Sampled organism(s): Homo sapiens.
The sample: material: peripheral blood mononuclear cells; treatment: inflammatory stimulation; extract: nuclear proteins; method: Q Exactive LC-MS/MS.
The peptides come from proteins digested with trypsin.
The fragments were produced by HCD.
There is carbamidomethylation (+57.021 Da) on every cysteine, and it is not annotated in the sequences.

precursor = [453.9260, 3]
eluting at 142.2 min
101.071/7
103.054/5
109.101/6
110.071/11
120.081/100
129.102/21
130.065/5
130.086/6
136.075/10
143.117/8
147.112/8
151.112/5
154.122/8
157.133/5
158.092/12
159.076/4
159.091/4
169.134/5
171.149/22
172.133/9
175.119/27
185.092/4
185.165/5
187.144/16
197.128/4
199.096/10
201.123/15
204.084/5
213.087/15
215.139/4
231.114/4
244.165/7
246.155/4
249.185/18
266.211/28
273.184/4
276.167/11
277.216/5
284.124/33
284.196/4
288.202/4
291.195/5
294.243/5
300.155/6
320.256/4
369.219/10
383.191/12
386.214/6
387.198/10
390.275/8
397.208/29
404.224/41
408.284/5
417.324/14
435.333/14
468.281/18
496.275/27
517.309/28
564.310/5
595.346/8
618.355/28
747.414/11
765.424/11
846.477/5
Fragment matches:
175.12	y1 +R
276.17	y2 +T
404.22	y3 +Q
517.31	y4 +I
618.36	y5 +T
765.42	y6 +F
197.13	b2 +VP
383.19	b4 +DA
496.28	b5 +L
595.35	b6 +V
158.09	y1-NH3
386.21	y3-H2O
387.20	y3-NH3
747.41	y6-H2O
846.48	y7-H2O
169.13	a2
468.28	a5
185.09	internal PD-CO
187.14	internal TI-CO
213.09	internal PD
215.14	internal TI
284.12	internal PDA
284.20	internal ALV
300.16	internal DAL
397.21	internal PDAL
101.07	Imm-Q
120.08	Imm-F
Best hit: VPDALVFTIQTR
Conf.: 99%
Mods: none
Elemental formula: C62H102N16O18
Theoretical neutral mass: 1358.7558 Da
Matched intensity: 60%
Protein match: 2'-5'-oligoadenylate synthase-like protein (OASL, Q15646)
Protein positions: 132-143
Neutral mass: 1358.756 Da